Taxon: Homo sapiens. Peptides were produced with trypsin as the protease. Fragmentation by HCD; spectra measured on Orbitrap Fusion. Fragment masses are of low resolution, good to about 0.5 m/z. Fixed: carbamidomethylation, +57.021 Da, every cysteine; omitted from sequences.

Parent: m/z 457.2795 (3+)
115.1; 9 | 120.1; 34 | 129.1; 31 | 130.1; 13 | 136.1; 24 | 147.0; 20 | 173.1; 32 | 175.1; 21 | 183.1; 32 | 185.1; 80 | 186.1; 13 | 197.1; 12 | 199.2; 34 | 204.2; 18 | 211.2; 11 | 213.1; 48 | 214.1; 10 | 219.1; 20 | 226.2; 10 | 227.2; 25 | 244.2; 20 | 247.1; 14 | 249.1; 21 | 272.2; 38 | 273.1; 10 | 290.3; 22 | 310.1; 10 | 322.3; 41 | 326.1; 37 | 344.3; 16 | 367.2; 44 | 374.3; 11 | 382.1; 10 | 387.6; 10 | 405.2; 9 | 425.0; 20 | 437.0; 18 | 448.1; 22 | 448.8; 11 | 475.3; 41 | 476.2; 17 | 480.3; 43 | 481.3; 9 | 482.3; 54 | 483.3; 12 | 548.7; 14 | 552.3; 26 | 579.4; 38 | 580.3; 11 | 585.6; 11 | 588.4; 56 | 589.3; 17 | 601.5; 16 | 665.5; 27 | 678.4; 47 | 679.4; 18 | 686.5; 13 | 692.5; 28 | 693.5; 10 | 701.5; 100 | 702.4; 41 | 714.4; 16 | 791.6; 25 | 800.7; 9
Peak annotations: y1 +K = 147.0, y2 +G = 204.2, y3 +Y = 367.2, y4 +I = 480.3, y6 +LV = 692.5, b2 +KP = 226.2, b5 +GQA = 482.3, b7 +PV = 678.4, y1-H2O = 129.1, b6(2+) or y5(2+) = 290.3, y5 or b6 = 579.4, y7 or b8 = 791.6, imm Y = 136.1, y4 13C = 481.3, b5 13C = 483.3, b7 13C = 679.4, y6 13C = 693.5
Likeliest peptide: KPGQAPVLVIYGK
Certainty: 99%
Modified residues: none; Monoisotopic mass: 1368.8129 Da; Precursor mass error: +2.7 ppm; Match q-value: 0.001; Species: Homo sapiens